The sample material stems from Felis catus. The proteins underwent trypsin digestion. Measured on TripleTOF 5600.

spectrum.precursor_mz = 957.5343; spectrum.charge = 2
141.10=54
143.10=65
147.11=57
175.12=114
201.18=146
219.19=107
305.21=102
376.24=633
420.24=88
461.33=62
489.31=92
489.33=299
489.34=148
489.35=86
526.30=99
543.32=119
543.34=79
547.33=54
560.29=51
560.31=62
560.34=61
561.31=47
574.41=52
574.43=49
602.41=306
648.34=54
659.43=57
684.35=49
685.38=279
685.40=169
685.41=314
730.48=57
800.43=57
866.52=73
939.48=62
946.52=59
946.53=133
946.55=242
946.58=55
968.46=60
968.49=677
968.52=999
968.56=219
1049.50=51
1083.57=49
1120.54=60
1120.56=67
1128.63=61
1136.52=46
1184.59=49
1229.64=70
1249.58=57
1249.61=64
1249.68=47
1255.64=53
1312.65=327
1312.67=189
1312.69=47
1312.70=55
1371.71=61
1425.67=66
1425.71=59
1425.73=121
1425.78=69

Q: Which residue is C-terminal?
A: That is arginine (R).

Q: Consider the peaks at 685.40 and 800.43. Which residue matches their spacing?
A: The match is aspartate (D): gap 115.03, residue mass 115.03.

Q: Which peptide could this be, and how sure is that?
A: [iTRAQ8plex]-ALIGATDPADAAPGTIR (secure)

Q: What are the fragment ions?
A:
968.52	y10
376.24	b1
1312.65	y14
602.41	b3
489.33	b2
946.55	b7
685.40	y7
1425.73	y15
543.32	y5
175.12	y1
305.21	tag ion
526.30	y5-17
461.33	a2
659.43	b4
800.43	y8
730.48	b5
1255.64	y13
1184.59	y12

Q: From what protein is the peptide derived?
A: nucleoside-diphosphate kinase (A0ABI7WED9), residues 106 to 122.

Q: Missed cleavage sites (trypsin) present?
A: Count: 0.